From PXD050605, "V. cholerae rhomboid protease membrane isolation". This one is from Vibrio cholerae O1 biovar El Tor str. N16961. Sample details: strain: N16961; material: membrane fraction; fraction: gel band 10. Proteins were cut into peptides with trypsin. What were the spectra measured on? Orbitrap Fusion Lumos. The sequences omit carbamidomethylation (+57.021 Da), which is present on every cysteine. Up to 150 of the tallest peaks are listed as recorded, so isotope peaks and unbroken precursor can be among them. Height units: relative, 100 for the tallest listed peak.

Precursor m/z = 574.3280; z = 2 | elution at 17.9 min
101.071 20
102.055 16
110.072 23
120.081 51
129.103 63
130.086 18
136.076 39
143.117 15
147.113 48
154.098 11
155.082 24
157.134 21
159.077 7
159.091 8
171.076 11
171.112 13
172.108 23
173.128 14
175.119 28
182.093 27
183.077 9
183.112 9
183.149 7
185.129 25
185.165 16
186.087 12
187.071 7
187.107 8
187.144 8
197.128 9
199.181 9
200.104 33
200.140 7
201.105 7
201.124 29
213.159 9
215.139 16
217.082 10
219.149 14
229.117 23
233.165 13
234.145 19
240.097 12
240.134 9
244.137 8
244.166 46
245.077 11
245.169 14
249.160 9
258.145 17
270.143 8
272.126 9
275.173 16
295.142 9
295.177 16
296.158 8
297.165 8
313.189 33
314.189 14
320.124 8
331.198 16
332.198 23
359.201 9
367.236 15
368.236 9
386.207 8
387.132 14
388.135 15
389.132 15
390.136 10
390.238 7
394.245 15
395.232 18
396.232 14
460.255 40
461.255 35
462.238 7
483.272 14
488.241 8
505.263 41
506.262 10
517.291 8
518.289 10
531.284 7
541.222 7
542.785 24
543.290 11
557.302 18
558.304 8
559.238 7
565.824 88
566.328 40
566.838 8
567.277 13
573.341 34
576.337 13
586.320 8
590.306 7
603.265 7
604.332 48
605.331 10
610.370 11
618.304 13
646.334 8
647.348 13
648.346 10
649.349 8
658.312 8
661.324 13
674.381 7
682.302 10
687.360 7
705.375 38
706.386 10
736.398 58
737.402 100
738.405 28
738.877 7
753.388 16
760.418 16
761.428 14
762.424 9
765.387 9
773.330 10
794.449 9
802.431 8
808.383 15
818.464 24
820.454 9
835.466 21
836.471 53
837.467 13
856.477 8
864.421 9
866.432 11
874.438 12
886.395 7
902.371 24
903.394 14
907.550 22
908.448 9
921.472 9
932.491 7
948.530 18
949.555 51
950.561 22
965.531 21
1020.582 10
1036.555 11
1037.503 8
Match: QALVYLGQQK
Confidence: 99%
PTMs: none; Formula: C52H86N14O15; Error: +1.5 ppm; Explained intensity: 27%; Backbone bonds with an ion: 6 of 9; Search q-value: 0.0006; Source protein: Histidine kinase (VC_1851, Q9KQZ6); Location: 255-264; Taxon: Vibrio cholerae; Measured neutral mass: 1146.641 Da; Order taken from the database: Q1-A2, Y5-L6, G7-Q8
Peak identities: 147.113 -> y1, 275.173 -> y2, 460.255 -> y4, 736.398 -> y6, 835.466 -> y7, 200.104 -> b2, 313.189 -> b3, 129.103 -> y1-H2O, 130.086 -> y1-NH3, 258.145 -> y2-NH3, 386.207 -> y3-NH3, 182.093 -> b2-H2O, 183.077 -> b2-NH3, 295.177 -> b3-H2O, 296.158 -> b3-NH3, 394.245 -> b4-H2O, 395.232 -> b4-NH3, 557.302 -> b5-H2O, 101.071 -> a1, 172.108 -> a2, 565.824 -> prec-NH3²⁺, 462.238 -> YLGQ internal, 136.076 -> imm. Y, 201.105 -> b2 M+1, 558.304 -> b5-H2O M+1, 566.328 -> prec-NH3²⁺ M+1